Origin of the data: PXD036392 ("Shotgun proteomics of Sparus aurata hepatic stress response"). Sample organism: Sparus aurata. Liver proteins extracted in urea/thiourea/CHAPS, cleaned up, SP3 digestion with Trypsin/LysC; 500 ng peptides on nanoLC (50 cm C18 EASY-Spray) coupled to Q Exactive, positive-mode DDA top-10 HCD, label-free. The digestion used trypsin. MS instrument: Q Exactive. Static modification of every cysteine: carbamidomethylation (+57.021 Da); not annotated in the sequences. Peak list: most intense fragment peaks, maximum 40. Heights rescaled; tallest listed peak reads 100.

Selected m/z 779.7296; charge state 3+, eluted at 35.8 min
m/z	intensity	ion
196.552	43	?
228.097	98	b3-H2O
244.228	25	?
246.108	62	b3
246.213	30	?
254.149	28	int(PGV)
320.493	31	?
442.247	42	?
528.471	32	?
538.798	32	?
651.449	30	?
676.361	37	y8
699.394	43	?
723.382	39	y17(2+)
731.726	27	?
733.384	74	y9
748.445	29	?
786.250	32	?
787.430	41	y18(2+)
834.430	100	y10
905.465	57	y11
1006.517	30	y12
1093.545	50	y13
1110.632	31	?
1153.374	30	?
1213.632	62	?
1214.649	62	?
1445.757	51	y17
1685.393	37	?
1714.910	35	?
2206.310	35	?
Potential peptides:
  ASSGSAMATKPGVVSTATGGATGSGVK [fairly high, 90%]
Modified residues: none; Chemical formula: C95H165N29O37S; Mass error: +1.2 ppm; Matched intensity: 49%; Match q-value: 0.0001; Source protein: Calpastatin (cast, A0A671UB59); Protein positions: 50-76; Taxon: Sparus aurata; Measured neutral mass: 2336.167 Da; Residues whose order the peaks leave open: A1-S3, G4-T9, P11-V14, G20-K27